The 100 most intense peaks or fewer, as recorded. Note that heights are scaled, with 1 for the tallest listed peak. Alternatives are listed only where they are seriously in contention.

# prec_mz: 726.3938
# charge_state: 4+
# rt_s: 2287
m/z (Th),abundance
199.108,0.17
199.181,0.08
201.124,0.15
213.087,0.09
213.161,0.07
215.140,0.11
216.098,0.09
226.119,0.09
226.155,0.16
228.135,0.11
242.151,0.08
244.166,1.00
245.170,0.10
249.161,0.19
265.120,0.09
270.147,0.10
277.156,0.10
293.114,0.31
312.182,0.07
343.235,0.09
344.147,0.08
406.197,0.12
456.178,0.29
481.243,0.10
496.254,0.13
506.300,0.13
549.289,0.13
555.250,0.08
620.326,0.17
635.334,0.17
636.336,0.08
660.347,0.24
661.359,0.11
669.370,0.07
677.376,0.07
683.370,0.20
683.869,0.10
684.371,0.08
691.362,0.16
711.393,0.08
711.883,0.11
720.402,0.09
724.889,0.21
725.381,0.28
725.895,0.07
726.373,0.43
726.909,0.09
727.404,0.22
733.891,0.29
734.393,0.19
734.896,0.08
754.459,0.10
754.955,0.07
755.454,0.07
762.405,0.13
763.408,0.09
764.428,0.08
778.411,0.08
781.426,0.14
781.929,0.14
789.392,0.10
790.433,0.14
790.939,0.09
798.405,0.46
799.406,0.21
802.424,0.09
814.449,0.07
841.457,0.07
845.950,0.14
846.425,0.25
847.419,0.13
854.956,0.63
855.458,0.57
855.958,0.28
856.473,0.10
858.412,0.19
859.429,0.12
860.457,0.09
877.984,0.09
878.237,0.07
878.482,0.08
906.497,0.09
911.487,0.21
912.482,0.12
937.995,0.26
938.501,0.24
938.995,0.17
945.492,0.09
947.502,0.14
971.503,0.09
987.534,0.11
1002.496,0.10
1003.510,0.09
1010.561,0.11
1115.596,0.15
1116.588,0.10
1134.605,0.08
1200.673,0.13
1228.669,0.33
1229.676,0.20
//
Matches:
- RFQLDEGVGLLHTLEPSVIYEYVPK (99%)
Molecular formula: C135H208N32O39 | Calculated mass: 2901.5276 Da | Precursor error: +6.3 ppm | Share of listed intensity explained: 63% | Bond coverage: 18 of 24 | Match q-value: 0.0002 | Order not shown by the fragments: R1-D5, P16-S17, P24-K25
Explained peaks: 244.166 y2, 854.956 b15++, 855.458 b15++ 13C, 798.405 y6, 1228.669 b11, 293.114 int YE, 456.178 int YEY, 733.891 b13++, 855.958 b15++ 13C2, 937.995 b17-H2O++, 846.425 b7, 938.501 b17-H2O++ 13C, 660.347 b5, 799.406 y6 13C, 911.487 y7, 683.370 b12++, 1229.676 b11 13C, 734.393 b13++ 13C, 249.161 int IY-CO, 635.334 y5, 938.995 b17-H2O++ 13C2, 226.155 y2-H2O, 1115.596 b10, 845.950 b15-H2O++, 781.929 b14-H2O++ 13C, 790.433 b14++, 781.426 b14-H2O++, 506.300 y4, 1200.673 a11, 406.197 int IYE, 912.482 y7 13C, 987.534 b18-H2O++, 215.140 int TL, 1010.561 y8, 481.243 int HTLE, 245.170 y2 13C, 1002.496 b9, 277.156 int IY, 789.392 b6, 683.869 b12++ 13C, 790.939 b14++ 13C, 343.235 y3, 265.120 int YE-CO, 945.492 b8, 242.151 int QL, 555.250 int YEYV, 636.336 y5 13C, 734.896 b13++ 13C2, 1134.605 b20++, 684.371 b12++ 13C2, 213.161 int VI

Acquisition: In terms of species, the sample is from Nitrospira moscoviensis. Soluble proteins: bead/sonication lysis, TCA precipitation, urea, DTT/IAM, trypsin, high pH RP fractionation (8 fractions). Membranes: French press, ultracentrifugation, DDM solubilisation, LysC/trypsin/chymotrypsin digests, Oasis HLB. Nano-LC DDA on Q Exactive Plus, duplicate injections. Recorded for this sample: strain: M-1; genome: NZ_CP011801.1; material: cells; medium: NOB mineral salts medium with nitrite; setting: membrane bioreactor, steady state; extract: membrane protein fraction (DDM solubilised). Cleaved with trypsin.